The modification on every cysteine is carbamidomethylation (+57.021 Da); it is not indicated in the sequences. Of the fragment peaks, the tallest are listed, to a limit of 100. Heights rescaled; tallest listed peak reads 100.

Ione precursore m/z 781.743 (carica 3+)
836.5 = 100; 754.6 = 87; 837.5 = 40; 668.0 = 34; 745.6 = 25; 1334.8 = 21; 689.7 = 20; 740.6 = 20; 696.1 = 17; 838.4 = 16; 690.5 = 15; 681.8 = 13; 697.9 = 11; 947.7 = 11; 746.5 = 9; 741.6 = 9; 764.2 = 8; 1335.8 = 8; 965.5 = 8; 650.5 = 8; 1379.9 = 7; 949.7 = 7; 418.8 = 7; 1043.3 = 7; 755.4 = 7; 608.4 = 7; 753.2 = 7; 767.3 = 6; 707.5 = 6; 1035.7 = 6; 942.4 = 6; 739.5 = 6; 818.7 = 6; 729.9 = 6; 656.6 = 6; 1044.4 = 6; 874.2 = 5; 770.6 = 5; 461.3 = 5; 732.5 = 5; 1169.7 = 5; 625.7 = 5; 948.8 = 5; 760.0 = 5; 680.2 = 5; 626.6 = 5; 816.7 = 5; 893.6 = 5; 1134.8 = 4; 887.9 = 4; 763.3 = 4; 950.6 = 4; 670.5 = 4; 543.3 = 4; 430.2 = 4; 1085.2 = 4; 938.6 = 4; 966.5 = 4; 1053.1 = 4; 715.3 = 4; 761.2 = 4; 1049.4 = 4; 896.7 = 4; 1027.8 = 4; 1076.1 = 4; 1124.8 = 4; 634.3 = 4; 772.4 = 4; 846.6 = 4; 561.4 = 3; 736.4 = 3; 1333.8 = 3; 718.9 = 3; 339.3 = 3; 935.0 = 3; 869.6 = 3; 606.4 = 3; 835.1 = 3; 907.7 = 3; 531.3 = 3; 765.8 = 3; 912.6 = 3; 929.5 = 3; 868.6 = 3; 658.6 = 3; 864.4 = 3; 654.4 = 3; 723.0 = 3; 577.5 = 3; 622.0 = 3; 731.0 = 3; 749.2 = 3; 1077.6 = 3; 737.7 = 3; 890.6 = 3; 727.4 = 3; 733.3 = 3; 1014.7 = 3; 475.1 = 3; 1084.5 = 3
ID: EEPLKAPVTPFGQLPMFGQTR
How sure: firm, 99%
PTMs: none
Monoisotopic mass: 2342.2093 Da
Matched intensity: 43%
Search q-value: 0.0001
From protein: RNA editing complex protein MP63 (Tb10.6k15.2310, Q38AE3)
Residues: 272-292
Species: Trypanosoma brucei
Observed mass: 2342.207 Da
Marked peaks:
y4 461.3
y5 608.4
y6 739.5
y7 836.5
y9 1077.6
y13++ 740.6
y19+++ 696.1
b8 864.4
b9 965.5
b13++ 697.9
b14++ 754.6
b9-H2O 947.7
b14-H2O++ 745.6
y7 iso1 837.5
b9-H2O iso1 948.8
b9 iso1 966.5

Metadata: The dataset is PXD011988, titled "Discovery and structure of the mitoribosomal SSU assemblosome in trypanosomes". Organism: Trypanosoma brucei brucei TREU927. Experimental condition: strain: TREU927; material: affinity-purified mitoribosomal small subunit assembly intermediate. The sample was digested using trypsin. Measurements were performed with LTQ Orbitrap Elite as the instrument. Fragment m/z values are accurate only to about 0.5.